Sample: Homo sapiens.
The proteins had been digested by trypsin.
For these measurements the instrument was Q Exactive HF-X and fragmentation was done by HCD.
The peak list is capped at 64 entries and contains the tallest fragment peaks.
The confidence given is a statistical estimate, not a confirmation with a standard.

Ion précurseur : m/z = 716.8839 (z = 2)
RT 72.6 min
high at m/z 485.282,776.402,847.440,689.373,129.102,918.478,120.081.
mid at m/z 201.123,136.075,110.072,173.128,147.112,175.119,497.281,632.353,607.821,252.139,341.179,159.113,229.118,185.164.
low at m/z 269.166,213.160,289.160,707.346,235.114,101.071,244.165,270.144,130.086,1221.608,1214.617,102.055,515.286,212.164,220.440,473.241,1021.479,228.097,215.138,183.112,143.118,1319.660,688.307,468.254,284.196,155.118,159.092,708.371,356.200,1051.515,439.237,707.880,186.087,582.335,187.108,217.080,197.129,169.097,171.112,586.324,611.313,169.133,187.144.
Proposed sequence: LSARGFQTVPNSR
Confidence: 95%
Modifications: none; Share of listed intensity explained: 31%; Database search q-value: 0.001; Organism: Homo sapiens; Measured neutral mass: 1431.753 Da
Peak annotations: y1 +R 175.119, y4 +PNS 473.241, y12 1319.660, b2 +LS 201.123, b5 +ARG 485.282, b6 +F 632.353, b11^2+ 586.324, y11-H2O 1214.617, y11-H2O^2+ 607.821, b2-H2O 183.112, b5-NH3 468.254, a2 173.128, a3 244.165, prec-H2O^2+ 707.880, prec-NH3^2+ 708.371, Imm-Q 101.071, Imm-F 120.081